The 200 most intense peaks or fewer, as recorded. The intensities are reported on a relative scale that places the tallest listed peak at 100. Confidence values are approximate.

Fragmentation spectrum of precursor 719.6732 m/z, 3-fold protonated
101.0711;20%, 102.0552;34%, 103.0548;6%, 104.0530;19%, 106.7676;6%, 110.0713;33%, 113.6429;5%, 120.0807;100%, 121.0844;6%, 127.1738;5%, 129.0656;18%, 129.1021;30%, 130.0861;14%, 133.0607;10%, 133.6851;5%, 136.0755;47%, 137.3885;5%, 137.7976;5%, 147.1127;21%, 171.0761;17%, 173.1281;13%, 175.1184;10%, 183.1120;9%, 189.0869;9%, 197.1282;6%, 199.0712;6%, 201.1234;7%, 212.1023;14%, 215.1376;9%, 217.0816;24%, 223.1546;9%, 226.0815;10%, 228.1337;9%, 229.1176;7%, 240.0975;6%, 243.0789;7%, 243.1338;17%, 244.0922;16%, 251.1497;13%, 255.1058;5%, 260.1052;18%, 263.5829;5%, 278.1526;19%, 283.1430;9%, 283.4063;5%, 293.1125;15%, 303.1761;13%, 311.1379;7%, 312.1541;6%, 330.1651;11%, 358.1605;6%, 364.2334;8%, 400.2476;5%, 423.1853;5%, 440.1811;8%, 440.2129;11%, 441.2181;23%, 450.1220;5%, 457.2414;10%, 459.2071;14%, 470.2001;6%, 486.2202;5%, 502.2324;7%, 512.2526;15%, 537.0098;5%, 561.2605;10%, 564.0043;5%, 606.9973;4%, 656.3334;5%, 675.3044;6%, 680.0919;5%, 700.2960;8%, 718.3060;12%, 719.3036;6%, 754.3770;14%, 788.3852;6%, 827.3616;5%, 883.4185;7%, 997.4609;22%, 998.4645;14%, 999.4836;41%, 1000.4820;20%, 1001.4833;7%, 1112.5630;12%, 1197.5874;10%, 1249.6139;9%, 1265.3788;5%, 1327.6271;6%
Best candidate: TDLEMQIESLNEELAYMK [very high]
Modified residues: none | Elemental formula: C92H149N21O34S2 | Theoretical neutral mass: 2156.0017 Da | Precursor mass error: -1.8 ppm | Explained intensity: 37% | Backbone bonds with an ion: 11 of 17 | Observed mass: 2155.998 Da
Explained peaks: [(101.0711, "Q immonium"), (102.0552, "E immonium"), (104.0530, "M immonium"), (129.1021, "y(1)-H2O"), (130.0861, "y(1)-NH3"), (136.0755, "Y immonium"), (147.1127, "y(1)"), (189.0869, "a(2)"), (199.0712, "b(2)-H2O"), (217.0816, "b(2)"), (278.1526, "y(2)"), (312.1541, "b(3)-H2O"), (330.1651, "b(3)"), (358.1605, "int. DLE"), (441.2181, "y(3)"), (459.2071, "b(4)"), (486.2202, "int. LNEE"), (502.2324, "int. LEMQ"), (512.2526, "y(4)"), (700.2960, "b(6)-H2O"), (754.3770, "y(6)"), (883.4185, "y(7)"), (997.4609, "y(8)"), (998.4645, "y(8) iso1"), (1197.5874, "y(10)")]

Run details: The sample comes from Mus musculus. Cells dual crosslinked (DSG, formaldehyde), anti-FOXA2 or IgG immunoprecipitation, on-bead trypsin digestion, C18 cleanup; Dionex UltiMate 3000 UHPLC with Q Exactive HF, DDA top 10, HCD 28%, MS1 400-1600 m/z. Recorded for this sample: strain: Fh1fl/fl cell line; material: cells; genotype: wild type (Fh1 floxed); time: 48 hours culture; extract: RIME immunoprecipitation, on-bead tryptic digest. Peptides were generated by digestion with trypsin. Data were collected with HCD fragmentation on Q Exactive HF.